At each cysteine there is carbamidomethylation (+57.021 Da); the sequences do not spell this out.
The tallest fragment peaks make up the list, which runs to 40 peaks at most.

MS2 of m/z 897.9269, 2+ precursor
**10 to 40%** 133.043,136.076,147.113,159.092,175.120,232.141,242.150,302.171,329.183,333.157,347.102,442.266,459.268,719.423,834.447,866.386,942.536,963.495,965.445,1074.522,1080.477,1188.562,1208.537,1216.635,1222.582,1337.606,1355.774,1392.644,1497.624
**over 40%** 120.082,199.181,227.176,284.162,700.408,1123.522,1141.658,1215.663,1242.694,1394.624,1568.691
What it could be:
1) TSIVWQDVFDYHER (high)
Precursor error: +1.1 ppm; Backbone bonds with an ion: 7 of 13; Protein: Beta-hexosaminidase (hexa, A0A8M9PGT9); Residues: 374-387; Species: Danio rerio; Stretches of unproven order: T1-I3, F9-E13
What each peak is:
imm. F 120.082
imm. Y 136.076
imm. W 159.092
y1 175.120
b3-H2O 284.162
b3 302.171
y6 866.386
y7 965.445
y8 1080.477
y9 1208.537
b11-NH3 1337.606
y10 1394.624
Further peaks fit a co-eluting peptide: LIACDVCEDFINIGR, 2+, precursor 897.93. Ions: b2 227.176, y2 232.141, y4 459.268, y6 719.423, y7 834.447, y8 963.495, y9 1123.522, y13 1568.691

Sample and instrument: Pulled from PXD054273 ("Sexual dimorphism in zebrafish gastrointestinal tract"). Sample source (organism): Danio rerio. Experimental condition: material: gastrointestinal tract. Digest: trypsin. Spectra were acquired by HCD fragmentation; the instrument was Q Exactive HF.